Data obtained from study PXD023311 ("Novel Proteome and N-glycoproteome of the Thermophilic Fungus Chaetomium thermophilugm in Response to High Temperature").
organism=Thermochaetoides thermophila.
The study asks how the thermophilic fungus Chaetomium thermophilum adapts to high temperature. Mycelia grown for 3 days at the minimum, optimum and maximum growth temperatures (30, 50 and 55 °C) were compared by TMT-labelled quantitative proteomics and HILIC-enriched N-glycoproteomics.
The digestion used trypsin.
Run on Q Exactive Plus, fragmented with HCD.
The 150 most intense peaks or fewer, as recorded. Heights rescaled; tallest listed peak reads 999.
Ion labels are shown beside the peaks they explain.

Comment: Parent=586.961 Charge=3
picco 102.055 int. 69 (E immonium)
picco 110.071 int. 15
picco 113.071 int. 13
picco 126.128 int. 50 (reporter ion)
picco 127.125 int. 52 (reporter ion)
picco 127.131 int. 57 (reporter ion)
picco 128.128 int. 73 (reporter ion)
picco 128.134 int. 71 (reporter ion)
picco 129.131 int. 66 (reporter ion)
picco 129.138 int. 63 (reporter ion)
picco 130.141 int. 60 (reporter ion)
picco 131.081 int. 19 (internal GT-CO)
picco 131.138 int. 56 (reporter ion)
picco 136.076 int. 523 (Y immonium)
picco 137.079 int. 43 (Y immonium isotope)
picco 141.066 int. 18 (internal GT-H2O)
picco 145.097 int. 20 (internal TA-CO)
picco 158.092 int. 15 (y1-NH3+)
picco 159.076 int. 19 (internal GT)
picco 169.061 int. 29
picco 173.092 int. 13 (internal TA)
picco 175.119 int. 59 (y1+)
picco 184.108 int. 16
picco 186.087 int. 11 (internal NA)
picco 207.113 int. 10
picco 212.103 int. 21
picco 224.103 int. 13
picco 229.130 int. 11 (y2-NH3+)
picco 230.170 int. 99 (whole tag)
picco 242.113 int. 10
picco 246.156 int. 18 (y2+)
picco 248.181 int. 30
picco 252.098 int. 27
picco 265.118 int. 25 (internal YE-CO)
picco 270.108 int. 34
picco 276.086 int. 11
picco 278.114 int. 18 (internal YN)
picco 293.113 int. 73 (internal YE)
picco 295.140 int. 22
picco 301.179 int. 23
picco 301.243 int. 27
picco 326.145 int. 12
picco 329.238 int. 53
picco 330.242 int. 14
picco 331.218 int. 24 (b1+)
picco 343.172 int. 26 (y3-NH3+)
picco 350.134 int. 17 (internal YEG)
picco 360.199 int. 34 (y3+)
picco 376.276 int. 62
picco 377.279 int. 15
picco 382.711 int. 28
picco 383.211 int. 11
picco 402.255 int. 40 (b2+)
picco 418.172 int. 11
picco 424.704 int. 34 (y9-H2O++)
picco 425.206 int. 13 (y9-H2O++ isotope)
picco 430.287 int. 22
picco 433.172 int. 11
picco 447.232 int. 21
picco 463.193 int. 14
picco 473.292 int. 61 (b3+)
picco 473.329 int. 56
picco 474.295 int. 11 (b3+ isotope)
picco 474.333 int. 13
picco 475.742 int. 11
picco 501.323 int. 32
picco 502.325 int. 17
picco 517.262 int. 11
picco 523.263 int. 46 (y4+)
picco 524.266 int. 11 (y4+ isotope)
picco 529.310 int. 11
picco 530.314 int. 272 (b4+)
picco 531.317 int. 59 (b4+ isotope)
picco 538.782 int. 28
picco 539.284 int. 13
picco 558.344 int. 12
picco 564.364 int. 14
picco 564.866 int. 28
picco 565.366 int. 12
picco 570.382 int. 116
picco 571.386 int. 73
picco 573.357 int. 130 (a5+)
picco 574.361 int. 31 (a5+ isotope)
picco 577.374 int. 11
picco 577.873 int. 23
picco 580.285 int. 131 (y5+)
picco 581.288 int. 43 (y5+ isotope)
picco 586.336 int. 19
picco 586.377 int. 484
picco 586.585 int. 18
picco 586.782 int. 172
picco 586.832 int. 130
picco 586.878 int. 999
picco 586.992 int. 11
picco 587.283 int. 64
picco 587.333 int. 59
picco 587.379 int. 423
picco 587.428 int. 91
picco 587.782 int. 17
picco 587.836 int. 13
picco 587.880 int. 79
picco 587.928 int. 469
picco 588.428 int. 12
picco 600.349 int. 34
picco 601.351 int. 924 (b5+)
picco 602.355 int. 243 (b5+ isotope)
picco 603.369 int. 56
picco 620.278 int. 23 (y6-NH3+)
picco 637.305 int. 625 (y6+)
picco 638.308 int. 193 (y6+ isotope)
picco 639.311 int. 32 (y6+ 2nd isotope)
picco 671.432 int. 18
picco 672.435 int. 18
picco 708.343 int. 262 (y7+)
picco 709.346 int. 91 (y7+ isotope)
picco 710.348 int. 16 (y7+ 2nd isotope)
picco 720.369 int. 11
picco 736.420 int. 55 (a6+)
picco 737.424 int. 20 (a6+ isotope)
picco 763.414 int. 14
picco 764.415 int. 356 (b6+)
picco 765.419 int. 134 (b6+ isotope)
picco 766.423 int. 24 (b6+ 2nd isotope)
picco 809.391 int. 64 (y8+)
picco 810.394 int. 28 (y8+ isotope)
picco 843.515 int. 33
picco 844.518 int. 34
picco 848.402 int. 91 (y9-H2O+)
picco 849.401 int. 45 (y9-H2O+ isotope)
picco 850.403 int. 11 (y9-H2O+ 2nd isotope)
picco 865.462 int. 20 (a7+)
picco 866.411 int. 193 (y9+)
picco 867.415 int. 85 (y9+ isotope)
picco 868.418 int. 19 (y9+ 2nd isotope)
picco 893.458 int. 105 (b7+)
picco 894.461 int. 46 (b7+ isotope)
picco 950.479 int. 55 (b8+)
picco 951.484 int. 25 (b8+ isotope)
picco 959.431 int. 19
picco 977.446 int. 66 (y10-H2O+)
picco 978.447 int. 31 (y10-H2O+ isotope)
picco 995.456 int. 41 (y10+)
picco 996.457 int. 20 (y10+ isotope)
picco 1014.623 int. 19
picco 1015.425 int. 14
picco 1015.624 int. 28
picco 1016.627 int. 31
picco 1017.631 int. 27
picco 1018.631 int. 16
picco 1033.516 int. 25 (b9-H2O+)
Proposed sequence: (+229.16)-TAAGAYEGTAGGYNAR
Posterior probability: 0.90
Not ruled out: none close
Mods: a TMT 6/10/11-plex tag on the N-terminus
Monoisotopic mass: 1757.8536 Da
Share of listed intensity explained: 59%
Backbone bonds with an ion: 15 of 15
Taxon: Chaetomium thermophilum
Precursor neutral mass: 1757.861 Da
Order not shown by the fragments: none
Looks chimeric with: (+229.16)-VTATPPK(+229.16) (2+, m/z 586.37): y1+ 376.276, b2+ 430.287, y2+ 473.329, b3+ 501.323, y3+ 570.382, y4+ 671.432, y6+ 843.515